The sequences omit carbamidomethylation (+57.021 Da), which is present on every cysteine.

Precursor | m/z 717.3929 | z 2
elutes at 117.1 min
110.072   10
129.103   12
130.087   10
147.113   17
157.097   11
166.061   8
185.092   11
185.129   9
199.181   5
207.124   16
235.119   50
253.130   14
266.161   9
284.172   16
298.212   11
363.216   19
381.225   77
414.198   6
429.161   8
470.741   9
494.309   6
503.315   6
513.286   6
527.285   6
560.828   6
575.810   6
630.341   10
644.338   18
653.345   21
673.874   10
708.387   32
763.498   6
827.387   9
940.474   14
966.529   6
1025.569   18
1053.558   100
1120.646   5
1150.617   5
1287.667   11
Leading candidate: SPEDLERLLPHK (high)
Formula: C63H104N18O20
Share of listed intensity explained: 86%
Source protein: Glucose-6-phosphate isomerase (GPI, P06744)
Location: 455-466
Protein's organism: Homo sapiens
Residues the ladder does not order: L5-E6
Explained peaks: {"110.072": "Imm-H", "129.103": "y1-18", "130.087": "y1-17", "147.113": "y1", "157.097": "a2", "185.092": "b2", "207.124": "internal PH-28", "235.119": "internal PH", "266.161": "y2-18", "284.172": "y2", "363.216": "y3-18", "381.225": "y3", "414.198": "b7^2+", "429.161": "b4", "470.741": "b8^2+", "494.309": "y4", "503.315": "y8^2+", "527.285": "b9^2+", "560.828": "y9^2+", "575.810": "b10^2+", "644.338": "b11^2+", "673.874": "y11^2+", "708.387": "precursor-18^2+", "763.498": "y6", "827.387": "b7", "940.474": "b8", "1025.569": "a9", "1053.558": "b9", "1120.646": "y9", "1150.617": "b10", "1287.667": "b11"}

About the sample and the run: The sample was prepared from Homo sapiens. Sample conditions: method: Q Exactive, LC-MS/MS. The protease here was trypsin. Fragmentation was done with HCD.